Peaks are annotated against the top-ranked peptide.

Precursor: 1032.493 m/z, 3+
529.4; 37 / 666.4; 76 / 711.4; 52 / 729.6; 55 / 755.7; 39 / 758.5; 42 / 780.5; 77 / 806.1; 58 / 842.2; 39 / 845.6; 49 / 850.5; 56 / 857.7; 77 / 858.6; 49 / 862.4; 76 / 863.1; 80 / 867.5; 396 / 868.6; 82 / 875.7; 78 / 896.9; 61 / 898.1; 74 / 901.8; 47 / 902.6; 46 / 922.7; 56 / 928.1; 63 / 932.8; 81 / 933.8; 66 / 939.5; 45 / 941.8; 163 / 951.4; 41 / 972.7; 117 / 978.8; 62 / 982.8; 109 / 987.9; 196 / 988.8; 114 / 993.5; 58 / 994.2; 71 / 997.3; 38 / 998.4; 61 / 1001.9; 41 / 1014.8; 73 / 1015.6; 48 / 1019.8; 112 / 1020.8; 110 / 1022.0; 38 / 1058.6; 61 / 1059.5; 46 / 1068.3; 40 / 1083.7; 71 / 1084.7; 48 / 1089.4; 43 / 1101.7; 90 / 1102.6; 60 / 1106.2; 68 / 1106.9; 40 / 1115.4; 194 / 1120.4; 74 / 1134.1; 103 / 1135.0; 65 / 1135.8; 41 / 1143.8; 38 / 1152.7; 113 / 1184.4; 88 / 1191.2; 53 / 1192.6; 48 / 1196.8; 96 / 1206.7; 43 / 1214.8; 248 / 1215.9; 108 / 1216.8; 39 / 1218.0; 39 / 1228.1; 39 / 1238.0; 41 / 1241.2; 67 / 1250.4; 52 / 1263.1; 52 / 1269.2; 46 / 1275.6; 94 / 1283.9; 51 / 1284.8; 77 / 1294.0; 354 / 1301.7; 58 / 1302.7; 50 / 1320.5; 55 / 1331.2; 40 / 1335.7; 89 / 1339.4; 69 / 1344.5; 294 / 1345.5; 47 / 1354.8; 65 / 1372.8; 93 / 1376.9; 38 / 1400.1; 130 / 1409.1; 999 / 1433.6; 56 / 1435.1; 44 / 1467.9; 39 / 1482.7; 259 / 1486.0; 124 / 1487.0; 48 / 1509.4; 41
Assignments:
b5 529.4
y5 666.4
b7 729.6
y6 780.5
y14^2 806.1
b8 857.7
b8 isotope 858.6
y7 867.5
y7 isotope 868.6
y16^2 898.1
y17-18^2 932.8
y17^2 941.8
b9 972.7
b10-18 1083.7
b10 1101.7
b10 isotope 1102.6
b21^2 1115.4
y10 1152.7
y21^2 1184.4
b11-18 1196.8
b11 1214.8
b24^2 1294.0
b25^2 1344.5
b13-18 1354.8
b13 1372.8
b26-18^2 1400.1
b26^2 1409.1
b14-18 1467.9
b27^2 1482.7
b14 1486.0
b14 isotope 1487.0
Putative IDs:
* ATDLQSIQDEISALTDEIDGISNRTEFN: secure, 99%
Elemental formula: C129H207N35O53; Calculated mass: 3094.4578 Da; Backbone bonds with an ion: 17 of 27; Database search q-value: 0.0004; Protein match: Flagellin (hag, P02968); Position in protein: 106-133; Observed mass: 3094.457 Da; Termini: one end was not made by the enzyme; Order taken from the database: A1-Q5, S6-I7, T15-I18, D19-I21

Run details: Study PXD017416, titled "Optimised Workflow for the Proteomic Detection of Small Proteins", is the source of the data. The sample derives from Bacillus subtilis subsp. subtilis str. 168. Conditions of this sample: strain: 168 trp+; material: cells (intracellular proteins); extract: Lys-C digest; method: LTQ Orbitrap Elite, CID. The data were collected using CID fragmentation. Expect fragment mass errors of up to 0.5 m/z.